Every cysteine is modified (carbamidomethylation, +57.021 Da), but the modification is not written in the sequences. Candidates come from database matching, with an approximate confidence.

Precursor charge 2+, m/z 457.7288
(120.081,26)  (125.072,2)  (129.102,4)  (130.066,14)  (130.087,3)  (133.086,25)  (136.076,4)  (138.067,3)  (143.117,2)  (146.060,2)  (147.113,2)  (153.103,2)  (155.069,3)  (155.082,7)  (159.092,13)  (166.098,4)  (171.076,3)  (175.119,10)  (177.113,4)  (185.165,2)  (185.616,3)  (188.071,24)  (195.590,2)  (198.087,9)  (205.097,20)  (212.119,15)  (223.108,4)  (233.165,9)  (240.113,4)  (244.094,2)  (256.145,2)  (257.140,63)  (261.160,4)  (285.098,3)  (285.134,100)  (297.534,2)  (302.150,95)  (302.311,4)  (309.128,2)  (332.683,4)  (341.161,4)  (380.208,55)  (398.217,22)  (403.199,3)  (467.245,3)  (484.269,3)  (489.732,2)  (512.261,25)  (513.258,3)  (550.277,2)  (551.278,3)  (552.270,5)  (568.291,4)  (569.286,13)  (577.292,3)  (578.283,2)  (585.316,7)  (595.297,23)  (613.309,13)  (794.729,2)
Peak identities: 205.097 -> y1 | 302.150 -> y2 | 403.199 -> y3 | 285.134 -> b2 | 398.217 -> b3 | 512.261 -> b4 | 613.309 -> b5 | 380.208 -> b3-H2O | 595.297 -> b5-H2O | 257.140 -> a2 | 484.269 -> a4 | 585.316 -> a5 | 233.165 -> internal FL-CO | 261.160 -> internal FL | 120.081 -> imm F | 159.092 -> imm W
Top hit: HFLNTPW - 95%
Modified residues: none | Chemical formula: C45H59N11O10 | Backbone bonds with an ion: 5 of 6 | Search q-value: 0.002 | Measured neutral mass: 913.443 Da | Cleavage: one end was not made by the enzyme | Order not shown by the fragments: H1-F2

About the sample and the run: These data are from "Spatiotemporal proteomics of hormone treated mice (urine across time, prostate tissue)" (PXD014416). The biological material was derived from Mus musculus. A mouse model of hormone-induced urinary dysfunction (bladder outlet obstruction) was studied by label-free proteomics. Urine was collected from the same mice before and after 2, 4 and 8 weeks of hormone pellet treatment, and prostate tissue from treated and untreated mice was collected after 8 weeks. Experimental condition: material: prostate; treatment: untreated; time: 8 weeks. Proteins were proteolysed with trypsin. MS instrument: Q Exactive | fragmentation: HCD.